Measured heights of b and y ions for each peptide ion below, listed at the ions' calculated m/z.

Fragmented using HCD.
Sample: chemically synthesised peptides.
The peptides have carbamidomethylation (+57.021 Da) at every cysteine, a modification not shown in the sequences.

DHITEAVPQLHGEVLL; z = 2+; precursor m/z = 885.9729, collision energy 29
```
132.102 364 y1
245.186 182 y2
253.093 10000 b2
366.177 5454 b3
467.225 1273 b4
596.267 1273 b5
621.317 545 b11 2+
714.349 2181 b13 2+
763.884 1637 b14 2+
766.373 3091 b7
780.461 364 y7
820.426 1273 b15 2+
828.459 364 y15 2+
1005.573 4546 y9
1104.641 909 y10
1175.678 728 y11
1405.769 1091 y13
```

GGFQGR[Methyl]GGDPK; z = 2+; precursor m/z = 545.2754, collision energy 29
```
147.113 500 y1
244.166 7700 y2
700.374 100 y7
846.385 10000 b9
```

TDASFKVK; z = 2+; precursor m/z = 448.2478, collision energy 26
```
147.113 2034 y1
217.082 7290 b2
246.181 847 y2
288.119 1187 b3
340.211 1864 y6 2+
374.276 508 y3
375.151 170 b4
397.724 1694 y7 2+
521.345 1694 y4
608.377 4746 y5
650.314 170 b6
679.414 10000 y6
749.383 1017 b7
794.441 3560 y7
```

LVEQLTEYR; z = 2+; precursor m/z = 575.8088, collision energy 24
```
175.119 400 y1
213.160 5000 b2
338.182 1600 y2
341.182 100 y5 2+
342.202 1100 b3
405.211 200 y6 2+
467.225 1400 y3
469.733 1700 y7 2+
470.261 1100 b4
519.267 500 y8 2+
568.273 4700 y4
583.345 900 b5
681.357 3101 y5
684.393 200 b6
809.415 3301 y6
813.435 100 b7
938.458 10000 y7
1037.526 800 y8
```

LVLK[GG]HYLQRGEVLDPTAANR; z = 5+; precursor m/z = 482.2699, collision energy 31
```
175.119 1100 y1
180.603 100 y3 2+
213.160 1899 b2
216.122 300 y4 2+
289.162 1300 y2
315.172 800 y6 2+
360.199 4900 y3
431.236 10000 y4
484.609 400 b11 3+
491.298 200 b7 2+
517.632 600 b12 3+
532.284 1700 y5
555.327 200 b8 2+
568.382 100 b4
593.669 1700 b14 3+
629.337 600 y6
683.381 200 b17 3+
726.410 3000 b11 2+
732.394 100 y18 3+
775.944 3601 b12 2+
832.486 900 b13 2+
868.504 100 b6
889.999 3101 b14 2+
```

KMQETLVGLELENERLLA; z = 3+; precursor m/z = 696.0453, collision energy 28
```
203.139 2500 y2
415.726 900 b7 2+
444.236 1600 b8 2+
472.324 900 y4
500.778 1400 b9 2+
517.244 500 b4
565.300 2200 b10 2+
601.367 1700 y5
618.292 800 b5
621.842 500 b11 2+
686.363 1000 b12 2+
715.410 4800 y6
731.376 2800 b6
830.444 3799 b7
844.452 5698 y7
885.956 4199 b15 2+
887.466 4600 b8
913.997 1000 y16 2+
942.498 10000 b16 2+
957.536 3899 y8
999.040 900 b17 2+
1000.550 2200 b9
1086.579 1899 y9
1129.592 3701 b10
1256.684 700 y11
```

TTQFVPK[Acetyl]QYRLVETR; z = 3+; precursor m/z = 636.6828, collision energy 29
```
203.103 600 b2
276.167 1100 y2
331.161 400 b3
478.230 500 b4
532.796 100 y8 2+
577.298 200 b5
617.849 200 y9 2+
666.375 10000 y10 2+
674.351 100 b6
715.909 3501 y11 2+
789.444 6699 y12 2+
844.456 300 b7
853.473 4299 y13 2+
903.997 200 y14 2+
```

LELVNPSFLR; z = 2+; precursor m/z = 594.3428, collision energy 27
```
175.119 400 y1
243.134 10000 b2
288.203 200 y2
310.182 200 y5 2+
356.218 5698 b3
367.203 800 y6 2+
416.737 100 y7 2+
435.271 200 y3
455.286 1000 b4
473.279 600 y8 2+
522.303 300 y4
537.801 200 y9 2+
569.329 500 b5
619.356 7100 y5
733.399 7598 y6
832.468 3601 y7
945.552 3701 y8
1074.594 500 y9
```

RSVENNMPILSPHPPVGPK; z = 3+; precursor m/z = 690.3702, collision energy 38
```
147.113 600 y1
244.166 700 y2
301.187 900 y3
343.209 600 b3
350.672 1000 b6 2+
366.214 400 y7 2+
400.255 200 y4
416.193 400 b7 2+
472.251 800 b4
497.308 1300 y5
586.294 2100 b5
594.361 10000 y6
700.337 6699 b6
731.420 600 y7
828.473 1100 y8
831.378 2800 b7
915.505 800 y9
1028.589 700 y10
1041.515 900 b9
1141.673 300 y11
1154.599 200 b10
1238.726 800 y12
1241.631 300 b11
```

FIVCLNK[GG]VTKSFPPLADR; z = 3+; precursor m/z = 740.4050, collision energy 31
```
175.119 1000 y1
261.160 5400 b2
286.164 200 y5 2+
334.690 2100 y6 2+
360.228 700 b3
361.183 300 y3
515.788 300 y9 2+
520.259 300 b4
566.311 200 y10 2+
571.320 1600 y5
615.846 400 y11 2+
668.373 6699 y6
702.887 300 b11 2+
736.915 800 y12 2+
776.421 400 b12 2+
793.936 1700 y13 2+
815.441 1500 y7
850.478 2300 y14 2+
873.474 300 b14 2+
902.473 2000 y8
930.493 7500 y15 2+
980.028 10000 y16 2+
989.524 500 b7
1030.568 500 y9
1036.570 800 y17 2+
1131.616 900 y10
1230.684 600 y11
```

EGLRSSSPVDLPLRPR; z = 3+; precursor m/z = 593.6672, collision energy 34
```
175.119 1700 y1
187.071 400 b2
272.172 500 y2
300.155 600 b3
319.708 1700 y5 2+
376.250 10000 y6 2+
407.706 300 b8 2+
456.257 300 b4
514.754 300 b10 2+
531.825 500 y9 2+
618.857 300 y11 2+
619.822 200 b12 2+
630.321 300 b6
638.410 1100 y5
662.373 1200 y12 2+
717.353 1100 b7
754.415 300 b14 2+
802.941 400 b15 2+
866.521 300 y7
1028.501 4299 b10
1141.585 200 b11
```

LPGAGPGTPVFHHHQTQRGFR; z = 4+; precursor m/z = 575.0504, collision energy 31
```
175.119 1250 y1
211.144 938 b2
268.166 625 b3
339.203 312 b4
389.536 625 y9 3+
435.222 625 y10 3+
446.741 312 y7 2+
484.245 1250 y11 3+
515.271 2812 y8 2+
549.619 4375 y13 3+
583.301 625 y14 3+
583.800 3750 y9 2+
602.308 625 y15 3+
634.659 4375 y16 3+
651.346 312 b8
652.329 2500 y10 2+
653.666 3125 y17 3+
677.345 938 y18 3+
696.353 1875 y19 3+
703.360 312 b14 2+
725.864 2812 y11 2+
728.703 1250 y20 3+
775.398 938 y12 2+
823.924 10000 y13 2+
874.448 938 y14 2+
902.959 1875 y15 2+
951.485 938 y16 2+
979.996 625 y17 2+
```